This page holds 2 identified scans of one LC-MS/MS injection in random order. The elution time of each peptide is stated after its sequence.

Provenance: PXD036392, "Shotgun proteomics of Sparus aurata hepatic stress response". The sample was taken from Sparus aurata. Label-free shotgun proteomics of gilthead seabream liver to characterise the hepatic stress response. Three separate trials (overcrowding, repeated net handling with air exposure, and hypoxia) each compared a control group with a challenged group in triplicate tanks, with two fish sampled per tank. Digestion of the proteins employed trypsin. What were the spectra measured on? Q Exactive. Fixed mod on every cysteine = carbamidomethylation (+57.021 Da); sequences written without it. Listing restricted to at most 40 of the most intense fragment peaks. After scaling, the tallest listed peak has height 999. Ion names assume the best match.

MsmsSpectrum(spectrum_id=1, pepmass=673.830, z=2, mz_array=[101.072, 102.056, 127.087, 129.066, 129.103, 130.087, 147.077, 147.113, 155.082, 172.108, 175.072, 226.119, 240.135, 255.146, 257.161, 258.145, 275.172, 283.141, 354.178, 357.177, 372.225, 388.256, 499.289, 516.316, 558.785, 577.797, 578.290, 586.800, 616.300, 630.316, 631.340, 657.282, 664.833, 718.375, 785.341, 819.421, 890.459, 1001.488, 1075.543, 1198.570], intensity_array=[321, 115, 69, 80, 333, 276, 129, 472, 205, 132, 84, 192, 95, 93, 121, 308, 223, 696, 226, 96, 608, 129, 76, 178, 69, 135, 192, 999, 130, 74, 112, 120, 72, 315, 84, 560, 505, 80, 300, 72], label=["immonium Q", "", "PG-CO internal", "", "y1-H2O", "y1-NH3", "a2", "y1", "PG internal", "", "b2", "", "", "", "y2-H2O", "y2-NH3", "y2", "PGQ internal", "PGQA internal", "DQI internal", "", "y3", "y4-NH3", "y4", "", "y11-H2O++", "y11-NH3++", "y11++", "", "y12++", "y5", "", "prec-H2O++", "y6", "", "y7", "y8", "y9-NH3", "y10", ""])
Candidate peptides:
* SSPGQATSDQIQK (0.99)
tR = 20.3 min

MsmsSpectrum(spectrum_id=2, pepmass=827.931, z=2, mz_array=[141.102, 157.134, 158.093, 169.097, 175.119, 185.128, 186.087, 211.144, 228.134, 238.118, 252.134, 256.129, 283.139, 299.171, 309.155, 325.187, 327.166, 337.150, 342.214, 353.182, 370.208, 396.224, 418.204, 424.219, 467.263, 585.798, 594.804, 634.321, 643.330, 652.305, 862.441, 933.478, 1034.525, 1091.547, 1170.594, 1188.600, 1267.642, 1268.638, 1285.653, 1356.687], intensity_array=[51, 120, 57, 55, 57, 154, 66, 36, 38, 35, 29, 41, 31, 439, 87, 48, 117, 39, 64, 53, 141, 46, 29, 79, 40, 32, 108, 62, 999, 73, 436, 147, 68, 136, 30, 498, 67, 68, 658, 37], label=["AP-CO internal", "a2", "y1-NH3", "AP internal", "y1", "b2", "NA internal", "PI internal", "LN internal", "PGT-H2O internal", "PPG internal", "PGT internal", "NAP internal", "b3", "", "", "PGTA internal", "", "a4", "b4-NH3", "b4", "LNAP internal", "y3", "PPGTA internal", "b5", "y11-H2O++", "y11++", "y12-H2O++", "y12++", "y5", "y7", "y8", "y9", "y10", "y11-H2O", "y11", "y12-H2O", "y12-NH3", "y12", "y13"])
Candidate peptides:
* ALNAPPGTAPISFNER (0.99)
tR = 80.0 min